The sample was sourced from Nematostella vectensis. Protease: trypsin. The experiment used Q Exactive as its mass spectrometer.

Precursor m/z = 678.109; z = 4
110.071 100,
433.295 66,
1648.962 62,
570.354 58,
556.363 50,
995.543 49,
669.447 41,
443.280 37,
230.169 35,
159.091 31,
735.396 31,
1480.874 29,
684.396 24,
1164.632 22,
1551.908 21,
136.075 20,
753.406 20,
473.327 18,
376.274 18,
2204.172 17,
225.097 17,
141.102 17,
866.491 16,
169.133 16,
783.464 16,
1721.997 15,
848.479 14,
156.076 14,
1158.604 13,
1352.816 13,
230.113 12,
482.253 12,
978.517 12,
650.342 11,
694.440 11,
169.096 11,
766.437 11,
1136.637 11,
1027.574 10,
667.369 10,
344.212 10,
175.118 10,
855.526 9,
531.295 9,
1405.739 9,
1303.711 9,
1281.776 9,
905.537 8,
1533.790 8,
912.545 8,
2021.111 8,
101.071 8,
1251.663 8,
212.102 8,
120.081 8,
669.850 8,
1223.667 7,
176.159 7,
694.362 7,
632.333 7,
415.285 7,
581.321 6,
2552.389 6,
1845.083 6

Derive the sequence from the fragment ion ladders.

In neutral form, the 4+ precursor at m/z 678.109 has a mass of 2708.407 Da.

The y ions, taken from the C-terminus, build up from water plus a proton (19.018):
y1 376.274: +357.256 = K(+229.16)
y2 433.295: +57.021 = G
y3 570.354: +137.059 = H
y4 684.396: +114.042 = N
y5 783.464: +99.068 = V
y7 995.543: +212.079 = tentatively D + P, order unknown
y8 1158.604: +163.061 = Y
Subtract the last y ion from the whole peptide (MH+): 1550.81 = a gap (residues unknown)

Take a proton (1.007) as the start and read the b series from the N-terminus:
b1 344.212: +343.205 = N with the terminal +229.16
b2 443.280: +99.068 = V
b3 556.363: +113.083 = L/I
b4 669.447: +113.084 = L/I
b5 855.526: +186.079 = W
b6 912.545: +57.019 = G
b7 1027.574: +115.029 = tentatively D
b8 1164.632: +137.058 = H
b9 1251.663: +87.031 = S

The complement of y 1158.604 lies 300.15 from b 1251.663: a gap (residues unknown)

Putting the steps together: [TMT6plex]-NVLLWG<gap 115.029>HS<gap 300.15>Y<gap 212.079>VNHGK[TMT6plex]. This is not a full sequence. L stands for leucine or isoleucine, which have the same mass.

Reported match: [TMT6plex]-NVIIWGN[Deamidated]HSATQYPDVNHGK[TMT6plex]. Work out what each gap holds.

The gap of 115.029 is N[Deamidated], calculated 115.027.
The gap of 300.15 is ATQ, calculated 300.143.
The gap of 212.079 is PD, calculated 212.080.
The peptide's calculated mass is 2708.408 Da.

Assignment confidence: firm
Assignments: 376.274 = y1 | 433.295 = y2 | 570.354 = y3 | 684.396 = y4 | 783.464 = y5 | 995.543 = y7 | 1158.604 = y8 | 694.362 = y10^2+ | 344.212 = b1 | 443.280 = b2 | 556.363 = b3 | 669.447 = b4 | 855.526 = b5 | 912.545 = b6 | 1027.574 = b7 | 1164.632 = b8 | 1251.663 = b9 | 667.369 = y4-NH3 | 766.437 = y5-NH3 | 978.517 = y7-NH3 | 1405.739 = b11-H2O | 1533.790 = b12-H2O | 415.285 = a2 | 1136.637 = a8 | 1223.667 = a9 | 212.102 = internal-TQ-H2O | 225.097 = internal-HS | 230.113 = internal-TQ | 101.071 = Imm-Q | 110.071 = Imm-H | 136.075 = Imm-Y | 159.091 = Imm-W | 230.169 = intact tag